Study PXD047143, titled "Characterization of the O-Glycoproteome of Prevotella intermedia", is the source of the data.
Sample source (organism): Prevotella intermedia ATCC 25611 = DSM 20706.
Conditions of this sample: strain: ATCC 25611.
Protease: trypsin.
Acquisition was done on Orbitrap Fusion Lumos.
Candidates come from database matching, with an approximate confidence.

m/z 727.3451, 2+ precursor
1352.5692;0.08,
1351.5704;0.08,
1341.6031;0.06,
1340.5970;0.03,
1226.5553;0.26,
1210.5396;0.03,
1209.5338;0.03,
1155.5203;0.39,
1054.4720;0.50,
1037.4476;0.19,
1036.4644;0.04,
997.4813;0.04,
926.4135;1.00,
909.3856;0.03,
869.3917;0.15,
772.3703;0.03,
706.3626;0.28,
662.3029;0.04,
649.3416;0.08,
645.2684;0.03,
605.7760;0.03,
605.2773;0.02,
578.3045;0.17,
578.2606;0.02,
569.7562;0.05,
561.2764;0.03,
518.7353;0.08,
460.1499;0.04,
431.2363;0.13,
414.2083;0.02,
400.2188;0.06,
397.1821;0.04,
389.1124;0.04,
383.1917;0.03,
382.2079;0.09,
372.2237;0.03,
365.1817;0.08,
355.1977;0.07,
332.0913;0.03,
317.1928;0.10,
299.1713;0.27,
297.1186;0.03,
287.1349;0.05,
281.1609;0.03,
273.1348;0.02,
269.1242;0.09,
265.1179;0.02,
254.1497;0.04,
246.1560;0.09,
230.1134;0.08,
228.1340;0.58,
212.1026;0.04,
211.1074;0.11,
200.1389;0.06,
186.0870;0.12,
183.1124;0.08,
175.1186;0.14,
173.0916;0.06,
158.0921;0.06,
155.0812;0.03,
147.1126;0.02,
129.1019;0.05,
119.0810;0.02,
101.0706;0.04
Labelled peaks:
175.12 → y1+
246.16 → y2+
317.19 → y3+
431.24 → y4+
578.30 → y5+
649.34 → y6+
706.36 → y7+
869.39 → y8+
926.41 → y9+
1054.47 → y10+
1155.52 → y11+
578.26 → y11++
1226.56 → y12+
1340.60 → y13+
228.13 → b2+
299.17 → b3+
400.22 → b4+
158.09 → y1-NH3+
414.21 → y4-NH3+
561.28 → y5-NH3+
909.39 → y9-NH3+
1037.45 → y10-NH3+
569.76 → y11-NH3++
1209.53 → y12-NH3+
211.11 → b2-NH3+
281.16 → b3-H2O+
382.21 → b4-H2O+
383.19 → b4-NH3+
200.14 → a2+
372.22 → a4+
155.08 → int. AT-H2O
173.09 → int. AT
186.09 → int. NA
212.10 → int. TQ-H2O
230.11 → int. TQ
269.12 → int. NAT-H2O
287.13 → int. NAT
101.07 → imm. Q
1210.54 → y12-NH3+ isotope
Top hit: INATQGM[+31.9898]GAFNAAR
Probability: 90%
Chemical formula: C59H96N20O21S; Monoisotopic mass: 1452.6780 Da; Bond coverage: 13 of 13; Measured neutral mass: 1452.676 Da; Order taken from the database: none